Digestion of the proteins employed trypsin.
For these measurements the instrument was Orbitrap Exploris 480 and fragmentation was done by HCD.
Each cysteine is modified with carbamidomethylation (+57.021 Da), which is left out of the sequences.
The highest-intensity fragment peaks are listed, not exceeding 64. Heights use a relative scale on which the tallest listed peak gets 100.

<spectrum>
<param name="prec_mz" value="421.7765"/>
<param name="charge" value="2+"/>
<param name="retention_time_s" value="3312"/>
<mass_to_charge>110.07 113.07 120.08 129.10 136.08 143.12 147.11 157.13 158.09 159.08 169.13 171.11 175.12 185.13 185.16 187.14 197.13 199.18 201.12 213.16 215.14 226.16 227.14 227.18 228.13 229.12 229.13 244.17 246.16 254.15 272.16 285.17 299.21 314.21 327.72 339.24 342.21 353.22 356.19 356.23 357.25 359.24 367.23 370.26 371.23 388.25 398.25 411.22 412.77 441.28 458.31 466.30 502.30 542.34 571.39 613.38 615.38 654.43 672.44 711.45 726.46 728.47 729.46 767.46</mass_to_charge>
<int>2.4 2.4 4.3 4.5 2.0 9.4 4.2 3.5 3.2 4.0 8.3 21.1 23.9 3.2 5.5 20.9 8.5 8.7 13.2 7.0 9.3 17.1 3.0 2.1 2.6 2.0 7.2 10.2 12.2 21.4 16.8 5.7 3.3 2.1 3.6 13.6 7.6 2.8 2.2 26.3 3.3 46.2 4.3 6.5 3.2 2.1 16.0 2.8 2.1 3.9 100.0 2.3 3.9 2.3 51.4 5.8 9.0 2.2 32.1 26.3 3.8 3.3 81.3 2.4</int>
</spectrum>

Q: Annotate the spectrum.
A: [(458.31, "y4"), (729.46, "y7"), (571.39, "y5"), (359.24, "y3"), (672.44, "y6"), (356.23, "y7-H2O 2+"), (711.45, "y7-H2O"), (175.12, "y1"), (254.15, "b3-H2O"), (171.11, "b2"), (187.14, "internal-TL-CO"), (272.16, "b3"), (246.16, "y2"), (244.17, "a3"), (143.12, "a2"), (215.14, "internal-TL"), (197.13, "internal-TL-H2O"), (342.21, "y3-NH3"), (229.13, "y2-NH3"), (213.16, "internal-LV"), (185.16, "internal-LV-CO"), (367.23, "b4-H2O"), (159.08, "internal-GT"), (441.28, "y4-NH3"), (327.72, "y6-H2O 2+"), (157.13, "internal-LA-CO"), (158.09, "y1-NH3"), (185.13, "internal-LA"), (371.23, "internal-GTLV"), (466.30, "b5-H2O"), (654.43, "y6-H2O"), (314.21, "internal-TLV"), (412.77, "precursor-H2O 2+")]

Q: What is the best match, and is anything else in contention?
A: LGTLVLAR (almost certain, 99%)

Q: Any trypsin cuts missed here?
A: None present.